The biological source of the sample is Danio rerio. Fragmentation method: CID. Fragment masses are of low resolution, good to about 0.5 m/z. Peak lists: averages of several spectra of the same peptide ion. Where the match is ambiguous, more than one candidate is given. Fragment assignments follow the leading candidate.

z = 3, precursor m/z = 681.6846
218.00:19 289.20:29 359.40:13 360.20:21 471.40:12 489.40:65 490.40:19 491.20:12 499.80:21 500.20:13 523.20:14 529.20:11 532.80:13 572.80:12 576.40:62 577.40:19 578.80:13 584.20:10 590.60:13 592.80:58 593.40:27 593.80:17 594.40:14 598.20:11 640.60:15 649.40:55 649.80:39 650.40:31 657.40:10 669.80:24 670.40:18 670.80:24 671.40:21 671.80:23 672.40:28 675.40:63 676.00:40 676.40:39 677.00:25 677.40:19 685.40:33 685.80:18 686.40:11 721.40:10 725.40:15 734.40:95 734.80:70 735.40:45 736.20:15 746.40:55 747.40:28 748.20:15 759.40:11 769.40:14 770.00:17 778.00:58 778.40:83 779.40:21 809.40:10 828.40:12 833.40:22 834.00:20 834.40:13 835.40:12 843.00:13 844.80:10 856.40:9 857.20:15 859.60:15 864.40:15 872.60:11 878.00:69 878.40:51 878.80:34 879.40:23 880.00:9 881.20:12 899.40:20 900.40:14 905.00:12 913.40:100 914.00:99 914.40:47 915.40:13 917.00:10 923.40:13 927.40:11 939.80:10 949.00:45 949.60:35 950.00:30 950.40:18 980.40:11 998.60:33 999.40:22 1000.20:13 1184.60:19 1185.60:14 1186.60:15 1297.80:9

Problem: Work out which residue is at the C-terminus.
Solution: Lysine, K.

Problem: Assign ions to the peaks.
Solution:
289.20	y3
360.20	y4
489.40	y5
490.40	y5 iso1
499.80	b10++
576.40	y6
577.40	y6 iso1
592.80	b11++
640.60	b12-H2O++
649.40	b12++
657.40	y7-H2O
671.40	a7
675.40	y7
734.40	b14++
746.40	y8
747.40	y8 iso1
778.00	b15++
859.60	y9
878.00	b17++
899.40	b9
900.40	b9 iso1
913.40	b18++
949.00	b19++
998.60	b10
999.40	b10 iso1
1184.60	b11
1185.60	b11 iso1
1297.80	b12

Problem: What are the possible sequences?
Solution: TPEQGADTVVWLAVSEAAAK
Probability: 99%